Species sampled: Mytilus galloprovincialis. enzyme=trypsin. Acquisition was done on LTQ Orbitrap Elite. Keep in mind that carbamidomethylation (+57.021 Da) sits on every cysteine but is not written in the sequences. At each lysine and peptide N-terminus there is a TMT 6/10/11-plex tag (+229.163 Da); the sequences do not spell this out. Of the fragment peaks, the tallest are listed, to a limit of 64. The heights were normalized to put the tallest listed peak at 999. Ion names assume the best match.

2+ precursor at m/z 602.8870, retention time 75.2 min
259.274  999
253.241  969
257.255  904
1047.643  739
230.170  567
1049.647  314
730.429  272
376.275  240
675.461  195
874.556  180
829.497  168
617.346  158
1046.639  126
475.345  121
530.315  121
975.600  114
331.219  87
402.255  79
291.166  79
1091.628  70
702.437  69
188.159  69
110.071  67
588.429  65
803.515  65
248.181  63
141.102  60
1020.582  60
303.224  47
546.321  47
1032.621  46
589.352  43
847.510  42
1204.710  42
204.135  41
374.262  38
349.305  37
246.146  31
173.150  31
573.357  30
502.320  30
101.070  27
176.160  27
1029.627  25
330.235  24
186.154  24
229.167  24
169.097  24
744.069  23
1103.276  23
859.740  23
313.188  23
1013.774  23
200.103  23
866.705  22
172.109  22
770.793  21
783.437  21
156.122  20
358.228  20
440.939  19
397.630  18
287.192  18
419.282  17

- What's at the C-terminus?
  Lysine (K).

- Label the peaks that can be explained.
  y1 +K 376.275
y2 +V 475.345
y3 +L 588.429
y4 +S 675.461
y5 +Q 803.515
y6 +A 874.556
b1 +T 331.219
b2 +A 402.255
b3 +Q 530.315
b4 +S 617.346
b5 +L 730.429
b6 +V 829.497
a1 303.224
a2 374.262
a3 502.320
a4 589.352
a5 702.437
imm(Q) 101.070
intact tag 230.170

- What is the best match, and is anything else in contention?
  TAQSLVK (confident)

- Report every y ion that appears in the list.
  y1, y2, y3, y4, y5 and y6.